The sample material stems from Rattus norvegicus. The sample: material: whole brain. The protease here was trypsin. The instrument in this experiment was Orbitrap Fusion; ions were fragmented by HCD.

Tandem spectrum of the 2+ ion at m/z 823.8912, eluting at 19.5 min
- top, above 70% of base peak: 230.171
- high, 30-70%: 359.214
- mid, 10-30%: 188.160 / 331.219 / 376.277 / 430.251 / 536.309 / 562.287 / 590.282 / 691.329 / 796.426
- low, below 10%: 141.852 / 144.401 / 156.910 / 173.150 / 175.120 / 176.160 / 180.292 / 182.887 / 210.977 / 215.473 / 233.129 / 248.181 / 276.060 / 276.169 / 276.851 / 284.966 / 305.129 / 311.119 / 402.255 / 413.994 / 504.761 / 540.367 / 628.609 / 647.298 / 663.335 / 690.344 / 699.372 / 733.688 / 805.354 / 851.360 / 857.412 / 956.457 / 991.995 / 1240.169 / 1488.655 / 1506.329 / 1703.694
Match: [+229.1629]-EAC[+57.0215]TC[+57.0215]PYC[+57.0215]K[+229.1629] [99%]
Modified residues: a TMT 6/10/11-plex tag on the N-terminus, carbamidomethylation on C3, carbamidomethylation on C5, carbamidomethylation on C8 and a TMT 6/10/11-plex tag on K9
Molecular formula: C63[13C]8H113N15[15N]2O21S3
Theoretical neutral mass: 1645.7668 Da
Precursor error: +0.6 ppm
Share of listed intensity explained: 66%
Bonds covered: 8 of 8
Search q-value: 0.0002
Organism: Rattus norvegicus
Order not shown by the fragments: none
Labelled peaks: 230.171 = tag ion | 331.219 = a1 | 359.214 = b1 | 376.277 = y1 | 402.255 = a2 | 430.251 = b2 | 536.309 = y2 | 562.287 = a3 | 590.282 = b3 | 663.335 = a4 | 691.329 = b4 | 699.372 = y3 | 796.426 = y4 | 851.360 = b5 | 956.457 = y5